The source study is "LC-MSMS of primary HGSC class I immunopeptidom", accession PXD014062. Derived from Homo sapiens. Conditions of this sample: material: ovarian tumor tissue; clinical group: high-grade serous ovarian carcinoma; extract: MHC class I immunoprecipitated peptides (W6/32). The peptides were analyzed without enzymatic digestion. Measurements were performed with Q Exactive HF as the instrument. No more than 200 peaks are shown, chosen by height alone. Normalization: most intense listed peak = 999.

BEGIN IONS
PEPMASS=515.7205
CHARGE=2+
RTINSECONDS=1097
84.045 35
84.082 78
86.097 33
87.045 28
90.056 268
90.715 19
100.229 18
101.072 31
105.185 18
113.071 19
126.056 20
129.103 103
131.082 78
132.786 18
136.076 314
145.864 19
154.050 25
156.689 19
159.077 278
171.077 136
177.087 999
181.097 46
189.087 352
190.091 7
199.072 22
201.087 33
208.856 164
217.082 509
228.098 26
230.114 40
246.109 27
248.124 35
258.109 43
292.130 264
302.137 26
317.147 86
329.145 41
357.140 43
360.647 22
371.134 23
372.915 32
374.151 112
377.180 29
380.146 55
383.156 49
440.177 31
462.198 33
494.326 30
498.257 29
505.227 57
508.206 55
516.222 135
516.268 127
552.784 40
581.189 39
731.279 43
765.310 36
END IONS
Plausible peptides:
1. SEYQSTSASA: 99%
Modified residues: none; Formula: C41H63N11O20; Theoretical neutral mass: 1029.4251 Da; Precursor mass error: +1.3 ppm; Share of listed intensity explained: 66%; Bonds covered: 6 of 9; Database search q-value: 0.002; Species: Homo sapiens
Identified fragments: y2 177.087 | b2 217.082 | a2 189.087 | imm Y 136.076 | y2-H2O 159.077 | y1 90.056 | internal YQ 292.130 | y4-H2O 317.147 | y6-H2O 505.227 | b4 508.206 | b3 380.146 | y3-H2O 230.114 | b7-H2O 765.310 | imm E-H2O 84.045 | y3 248.124 | imm Q 101.072 | internal SAS 246.109 | internal SAS-H2O 228.098 | b2-H2O 199.072 | a2 iso1 190.091